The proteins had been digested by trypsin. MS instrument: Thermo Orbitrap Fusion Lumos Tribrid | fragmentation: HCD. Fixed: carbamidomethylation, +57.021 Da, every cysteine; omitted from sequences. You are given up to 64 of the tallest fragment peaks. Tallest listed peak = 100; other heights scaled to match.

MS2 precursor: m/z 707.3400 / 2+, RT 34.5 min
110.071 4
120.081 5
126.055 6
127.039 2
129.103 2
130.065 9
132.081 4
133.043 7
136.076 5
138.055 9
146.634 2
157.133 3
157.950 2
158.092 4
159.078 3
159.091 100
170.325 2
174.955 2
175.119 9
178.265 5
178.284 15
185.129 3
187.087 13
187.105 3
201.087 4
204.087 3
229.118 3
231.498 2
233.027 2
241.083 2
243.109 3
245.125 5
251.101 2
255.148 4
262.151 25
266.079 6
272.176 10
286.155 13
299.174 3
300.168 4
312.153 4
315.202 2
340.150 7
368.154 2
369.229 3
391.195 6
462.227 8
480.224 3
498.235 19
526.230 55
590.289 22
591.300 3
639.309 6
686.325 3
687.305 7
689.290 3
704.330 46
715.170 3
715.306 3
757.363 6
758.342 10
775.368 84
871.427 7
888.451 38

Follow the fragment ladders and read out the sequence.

At charge 2+, a precursor m/z of 707.3400 gives a neutral mass of 1412.665 Da.

y ions read from the C-terminal end; the starting point is water plus a proton (19.018):
y1 175.119: +156.101 = R
y2 262.151: +87.032 = S
y3 391.195: +129.044 = E
y4 462.227: +71.032 = A
y? 590.289: +128.062 = tentatively Q, or A + G, order unknown
y? 704.330: +114.041 = N
y? 775.368: +71.038 = A
y? 888.451: +113.083 = L/I
MH+ minus the last y ion: 525.22 = an unassigned stretch

For the b series, read from the N-terminus and start from a proton (1.007):
b? 241.083: +240.076 = an unassigned stretch
b? 340.150: +99.067 = V
b? 526.230: +186.080 = W
b? 639.309: +113.079 = L/I

The steps fix {240.076}VWLAN{128.062}AESR, where a mass stands for residues that they leave open. Read L as L or I.

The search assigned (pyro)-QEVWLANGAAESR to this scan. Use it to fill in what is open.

240.076 = (pyro)-QE (calculated 240.075)
128.062 = GA (calculated 128.059)
The whole peptide comes to 1412.668 Da, against 1412.665 measured.

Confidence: 99%
Explained peaks: internal LA-28 (157.133), y1-17 (158.092), immonium W (159.091), y1 (175.119), internal LA (185.129), internal AE (201.087), internal EV (229.118), b2 (241.083), internal ANG (243.109), y2-17 (245.125), y2 (262.151), internal WL-28 (272.176), internal VW (286.155), internal WL (300.168), a3 (312.153), b3 (340.150), y3 (391.195), y4 (462.227), a4 (498.235), b4 (526.230), y6 (590.289), b5 (639.309), y7-18 (686.325), y7-17 (687.305), y7 (704.330), y8-18 (757.363), y8-17 (758.342), y8 (775.368), y9-17 (871.427), y9 (888.451)